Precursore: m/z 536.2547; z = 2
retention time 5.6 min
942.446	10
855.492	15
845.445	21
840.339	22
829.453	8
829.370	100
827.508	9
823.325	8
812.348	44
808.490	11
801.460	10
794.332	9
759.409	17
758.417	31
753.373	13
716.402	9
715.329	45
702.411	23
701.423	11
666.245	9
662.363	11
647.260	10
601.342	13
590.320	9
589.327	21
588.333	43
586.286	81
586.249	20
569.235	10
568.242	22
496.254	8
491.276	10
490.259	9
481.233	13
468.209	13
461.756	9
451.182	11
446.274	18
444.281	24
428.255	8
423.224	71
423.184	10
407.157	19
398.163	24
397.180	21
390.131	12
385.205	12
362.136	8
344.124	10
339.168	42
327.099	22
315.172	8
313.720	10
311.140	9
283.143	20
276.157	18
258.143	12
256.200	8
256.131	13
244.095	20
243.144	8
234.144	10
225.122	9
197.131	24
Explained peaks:
m/z 276.157: y2 +EK
m/z 423.224: y3 +F
m/z 586.286: y4 +Y
m/z 715.329: y5 +E
m/z 829.370: y6 +N
m/z 258.143: y2-H2O
m/z 812.348: y6-NH3
m/z 225.122: b2-H2O
m/z 339.168: b3-H2O
m/z 468.209: b4-H2O
m/z 407.157: int NEY
Peptide: ELNEYFEK
Posterior probability: 99%
Mods: none
Chemical formula: C49H70N10O17
Precursor error: +2.6 ppm
Explained intensity: 38%
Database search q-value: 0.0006
Residues whose order the peaks leave open: E1-L2, E7-K8

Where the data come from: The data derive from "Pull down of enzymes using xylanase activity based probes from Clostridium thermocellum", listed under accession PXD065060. Sample: Acetivibrio thermocellus DSM 2360. Experimental condition: strain: DSM 2360; material: secretome; medium: MTC medium with cellobiose. Enzymatic digestion was performed using trypsin. Measurements were performed with timsTOF HT as the instrument.